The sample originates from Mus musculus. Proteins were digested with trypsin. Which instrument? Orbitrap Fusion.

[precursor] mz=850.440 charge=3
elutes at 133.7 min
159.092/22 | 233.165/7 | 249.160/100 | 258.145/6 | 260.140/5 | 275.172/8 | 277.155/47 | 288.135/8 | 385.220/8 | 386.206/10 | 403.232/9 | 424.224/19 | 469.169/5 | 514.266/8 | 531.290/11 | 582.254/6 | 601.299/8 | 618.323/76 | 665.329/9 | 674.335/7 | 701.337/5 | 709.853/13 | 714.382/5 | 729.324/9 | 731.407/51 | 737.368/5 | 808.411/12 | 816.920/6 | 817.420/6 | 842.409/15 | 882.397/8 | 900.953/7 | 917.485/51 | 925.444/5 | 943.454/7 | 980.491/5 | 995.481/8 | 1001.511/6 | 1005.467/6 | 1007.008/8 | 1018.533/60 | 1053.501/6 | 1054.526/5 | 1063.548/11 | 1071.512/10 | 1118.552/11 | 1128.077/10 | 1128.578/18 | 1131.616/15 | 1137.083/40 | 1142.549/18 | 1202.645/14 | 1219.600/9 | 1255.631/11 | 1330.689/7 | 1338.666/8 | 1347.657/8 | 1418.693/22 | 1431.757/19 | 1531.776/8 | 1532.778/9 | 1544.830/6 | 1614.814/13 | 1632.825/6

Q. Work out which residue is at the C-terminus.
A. K (lysine).

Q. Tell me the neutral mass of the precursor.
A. 2548.298 Da, from (m/z − 1.00728) × 3.

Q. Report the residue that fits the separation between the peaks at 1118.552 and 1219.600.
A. Difference 101.048, in line with threonine (T) (residue mass 101.048).

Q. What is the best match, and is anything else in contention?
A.
1) YIFIDESHITQALTWLSQQQK (0.99)

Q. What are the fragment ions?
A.
* 159.092 = Imm-W
* 249.160 = a2+
* 258.145 = y2-NH3+
* 260.140 = int. TW-CO
* 275.172 = y2+
* 277.155 = b2+
* 288.135 = int. TW
* 385.220 = y3-H2O+
* 386.206 = y3-NH3+
* 403.232 = y3+
* 424.224 = b3+
* 469.169 = int. DESH
* 514.266 = y4-NH3+
* 531.290 = y4+
* 601.299 = y5-NH3+
* 618.323 = y5+
* 665.329 = b11-H2O++
* 674.335 = b11++
* 701.337 = b12-NH3++
* 709.853 = b12++
* 714.382 = y6-NH3+
* 731.407 = y6+
* 808.411 = b14-NH3++
* 816.920 = b14++
* 817.420 = b14++ iso1
* 900.953 = b15-H2O++
* 917.485 = y7+
* 1001.511 = y8-NH3+
* 1005.467 = b8+
* 1007.008 = y17++
* 1018.533 = y8+
* 1063.548 = y18++
* 1118.552 = b9+
* 1128.077 = y19-H2O++
* 1128.578 = y19-NH3++
* 1131.616 = y9+
* 1137.083 = y19++
* 1202.645 = y10+
* 1219.600 = b10+
* 1347.657 = b11+
* 1418.693 = b12+
* 1431.757 = y12+
* 1531.776 = b13+
* 1532.778 = b13+ iso1
* 1544.830 = y13+
* 1614.814 = b14-H2O+
* 1632.825 = b14+